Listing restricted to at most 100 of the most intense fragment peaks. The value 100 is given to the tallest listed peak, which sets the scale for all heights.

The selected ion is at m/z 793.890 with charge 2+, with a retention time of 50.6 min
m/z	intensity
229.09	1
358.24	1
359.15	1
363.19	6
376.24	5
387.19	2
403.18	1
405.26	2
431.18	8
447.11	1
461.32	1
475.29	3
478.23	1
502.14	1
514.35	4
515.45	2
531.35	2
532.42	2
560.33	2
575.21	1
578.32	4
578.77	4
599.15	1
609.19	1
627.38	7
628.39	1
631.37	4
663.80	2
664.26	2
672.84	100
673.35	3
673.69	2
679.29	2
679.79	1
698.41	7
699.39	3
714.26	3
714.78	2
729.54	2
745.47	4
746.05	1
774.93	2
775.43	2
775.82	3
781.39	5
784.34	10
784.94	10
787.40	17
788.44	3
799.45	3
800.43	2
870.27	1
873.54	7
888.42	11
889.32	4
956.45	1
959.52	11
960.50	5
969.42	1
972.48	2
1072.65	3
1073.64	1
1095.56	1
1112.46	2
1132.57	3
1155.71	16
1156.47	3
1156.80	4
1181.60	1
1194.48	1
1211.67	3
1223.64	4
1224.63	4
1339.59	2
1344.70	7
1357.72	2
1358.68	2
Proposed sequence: LEPDC[Carbamidomethyl]VQNGVVQTK
Match probability: 0.99
Theoretical neutral mass: 1585.7770 Da
Explained intensity: 42%
Bonds covered: 7 of 13
Order not fixed by the main ion series: L1-E2, P3-D4, C5-V6, G9-V10, Q12-K14
Peaks accounted for:
m/z 672.84: y12++
m/z 784.94: precursor-H2O++
m/z 1344.70: y12
m/z 873.54: y8
m/z 376.24: y3
m/z 631.37: y6
m/z 745.47: y7
m/z 475.29: y4
m/z 714.26: b6
m/z 1211.67: b11
m/z 1132.57: y10
m/z 1112.46: b10
m/z 956.45: b8

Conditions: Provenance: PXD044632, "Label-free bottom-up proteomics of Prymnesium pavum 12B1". Biological source: Prymnesium parvum. Digestion enzyme: trypsin. Spectra were acquired by CID fragmentation; the instrument was Orbitrap Fusion. Expect fragment mass errors of up to 0.5 m/z.